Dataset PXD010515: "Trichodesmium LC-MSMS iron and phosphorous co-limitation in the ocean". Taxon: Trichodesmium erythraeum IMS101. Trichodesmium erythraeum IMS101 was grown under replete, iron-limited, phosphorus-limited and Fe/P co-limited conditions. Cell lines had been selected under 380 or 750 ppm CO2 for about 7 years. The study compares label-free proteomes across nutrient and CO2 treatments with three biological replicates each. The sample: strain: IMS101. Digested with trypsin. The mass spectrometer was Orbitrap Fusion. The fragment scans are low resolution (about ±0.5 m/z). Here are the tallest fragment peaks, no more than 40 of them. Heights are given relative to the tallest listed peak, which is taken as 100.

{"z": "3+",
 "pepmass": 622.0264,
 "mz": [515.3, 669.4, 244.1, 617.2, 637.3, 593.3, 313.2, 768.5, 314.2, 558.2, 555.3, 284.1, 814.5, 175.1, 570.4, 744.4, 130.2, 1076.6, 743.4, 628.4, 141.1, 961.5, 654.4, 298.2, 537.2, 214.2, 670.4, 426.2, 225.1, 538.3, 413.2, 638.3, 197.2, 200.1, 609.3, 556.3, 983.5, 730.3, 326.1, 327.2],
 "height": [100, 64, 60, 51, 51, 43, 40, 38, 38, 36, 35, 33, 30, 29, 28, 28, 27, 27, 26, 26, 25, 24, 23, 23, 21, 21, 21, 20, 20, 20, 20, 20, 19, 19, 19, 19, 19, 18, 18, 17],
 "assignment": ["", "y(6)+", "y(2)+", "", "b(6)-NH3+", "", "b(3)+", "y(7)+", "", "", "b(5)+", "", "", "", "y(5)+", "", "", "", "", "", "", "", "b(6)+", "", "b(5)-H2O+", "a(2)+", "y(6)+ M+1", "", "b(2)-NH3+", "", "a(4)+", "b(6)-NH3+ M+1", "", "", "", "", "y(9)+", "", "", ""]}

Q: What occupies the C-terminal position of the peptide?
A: Lysine, symbol K.

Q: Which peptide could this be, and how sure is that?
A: QLAQNVVQNTVVVNLPK, probability 99%

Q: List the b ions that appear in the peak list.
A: b3, b5 and b6.

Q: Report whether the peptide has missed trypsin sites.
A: None.

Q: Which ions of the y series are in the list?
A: y2, y5, y6, y7 and y9.

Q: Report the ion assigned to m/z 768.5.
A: At m/z 768.5: y(7)+, corresponding to the last 7 residues (VVVNLPK), charge 1+.